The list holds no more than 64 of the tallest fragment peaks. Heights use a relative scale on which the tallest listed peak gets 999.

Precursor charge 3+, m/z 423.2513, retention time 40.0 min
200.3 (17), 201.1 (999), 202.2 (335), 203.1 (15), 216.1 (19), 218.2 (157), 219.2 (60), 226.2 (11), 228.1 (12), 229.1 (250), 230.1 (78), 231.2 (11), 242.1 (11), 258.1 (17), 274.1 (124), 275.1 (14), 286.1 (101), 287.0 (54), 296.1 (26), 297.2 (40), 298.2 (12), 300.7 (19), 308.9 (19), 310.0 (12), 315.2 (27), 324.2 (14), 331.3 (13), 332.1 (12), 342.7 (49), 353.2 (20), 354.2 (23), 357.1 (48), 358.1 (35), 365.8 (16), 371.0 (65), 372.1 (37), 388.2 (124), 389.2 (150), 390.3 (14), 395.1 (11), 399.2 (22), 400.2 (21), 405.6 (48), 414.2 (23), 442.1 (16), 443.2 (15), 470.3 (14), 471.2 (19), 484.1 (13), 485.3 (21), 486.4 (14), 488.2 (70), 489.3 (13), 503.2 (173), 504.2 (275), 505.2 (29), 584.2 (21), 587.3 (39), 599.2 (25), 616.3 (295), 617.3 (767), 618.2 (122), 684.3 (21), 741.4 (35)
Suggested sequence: VSQVLGPVVDVR
Confidence: probable, 90%
Molecular formula: C56H98N16O17; Precursor error: +2.0 ppm; Cleavages seen: 8 of 11; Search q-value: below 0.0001; From protein: ATP synthase subunit beta (atpD, P37809); Location: 6-17; Species: Bacillus subtilis
Annotated peaks: 274.1 [y(2)] | 315.2 [b(3)] | 342.7 [y(6)^2] | 389.2 [y(3)] | 390.3 [y(3) iso1] | 414.2 [b(4)] | 488.2 [y(4)] | 489.3 [y(4) iso1] | 584.2 [b(6)] | 587.3 [y(5)] | 684.3 [y(6)] | 741.4 [y(7)]

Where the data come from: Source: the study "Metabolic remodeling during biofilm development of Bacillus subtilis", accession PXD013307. The sample originates from Bacillus subtilis subsp. subtilis NCIB 3610 = ATCC 6051 = DSM 10. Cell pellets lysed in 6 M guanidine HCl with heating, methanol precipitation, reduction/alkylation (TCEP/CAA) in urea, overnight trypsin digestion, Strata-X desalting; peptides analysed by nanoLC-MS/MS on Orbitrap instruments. Conditions of this sample: strain: NCIB 3610; material: pellicle biofilm cells; time: 32 h. The proteins underwent trypsin digestion. Fragmentation used: HCD. Fragments were measured at unit resolution, so match them within 0.5 m/z.